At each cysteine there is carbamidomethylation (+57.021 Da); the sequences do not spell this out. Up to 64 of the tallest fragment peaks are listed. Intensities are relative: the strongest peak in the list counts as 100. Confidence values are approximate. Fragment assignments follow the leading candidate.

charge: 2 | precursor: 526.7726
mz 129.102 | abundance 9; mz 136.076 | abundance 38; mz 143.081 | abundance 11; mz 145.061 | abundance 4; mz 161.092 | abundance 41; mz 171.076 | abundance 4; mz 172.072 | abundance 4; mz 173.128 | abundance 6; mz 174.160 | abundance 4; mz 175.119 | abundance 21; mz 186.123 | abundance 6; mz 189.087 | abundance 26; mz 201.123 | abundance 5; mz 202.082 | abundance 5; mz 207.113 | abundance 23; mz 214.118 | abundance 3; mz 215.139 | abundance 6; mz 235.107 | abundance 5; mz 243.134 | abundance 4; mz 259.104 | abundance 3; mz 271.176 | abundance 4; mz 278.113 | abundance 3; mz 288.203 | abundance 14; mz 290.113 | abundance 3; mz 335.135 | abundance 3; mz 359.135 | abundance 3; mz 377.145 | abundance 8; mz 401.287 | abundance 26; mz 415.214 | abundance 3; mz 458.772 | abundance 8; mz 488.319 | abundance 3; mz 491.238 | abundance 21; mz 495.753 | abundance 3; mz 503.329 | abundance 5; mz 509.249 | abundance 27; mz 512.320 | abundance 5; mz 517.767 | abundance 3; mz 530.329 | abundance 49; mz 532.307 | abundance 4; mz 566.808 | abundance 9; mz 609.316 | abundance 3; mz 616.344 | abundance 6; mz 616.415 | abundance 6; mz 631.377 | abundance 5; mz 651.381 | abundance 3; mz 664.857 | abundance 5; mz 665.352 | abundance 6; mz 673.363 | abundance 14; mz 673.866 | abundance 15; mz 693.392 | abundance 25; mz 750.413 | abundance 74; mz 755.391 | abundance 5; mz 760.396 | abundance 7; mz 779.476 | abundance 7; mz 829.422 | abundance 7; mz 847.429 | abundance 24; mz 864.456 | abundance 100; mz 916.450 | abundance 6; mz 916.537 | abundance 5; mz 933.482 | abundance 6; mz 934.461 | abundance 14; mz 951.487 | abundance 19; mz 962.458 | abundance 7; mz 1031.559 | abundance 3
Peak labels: 136.076 [immonium Y]; 161.092 [a2]; 171.076 [b2-H2O]; 172.072 [int. NG]; 175.119 [y1]; 189.087 [b2]; 202.082 [int. SN]; 215.139 [int. EI-CO]; 243.134 [int. EI]; 259.104 [int. SNG]; 271.176 [y2-NH3]; 288.203 [y2]; 335.135 [int. NGY]; 401.287 [y3]; 512.320 [y4-H2O]; 517.767 [parent-H2O 2+]; 530.329 [y4]; 693.392 [y5]; 750.413 [y6]; 847.429 [y7-NH3]; 864.456 [y7]; 933.482 [y8-H2O]; 934.461 [y8-NH3]; 951.487 [y8]
Proposed sequence: TSNGYEIIR - 99%
PTMs: none; Formula: C45H73N13O16; Share of listed intensity explained: 64%; Bonds covered: 8 of 8; Observed mass: 1051.531 Da; Order not shown by the fragments: none

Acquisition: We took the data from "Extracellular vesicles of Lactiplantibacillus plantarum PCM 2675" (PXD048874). The sample: organism: Lactiplantibacillus plantarum; strain: PCM 2675; material: extracellular vesicles; medium: MRS agar. The proteins underwent trypsin digestion. Mass spectrometer used: Q Exactive HF.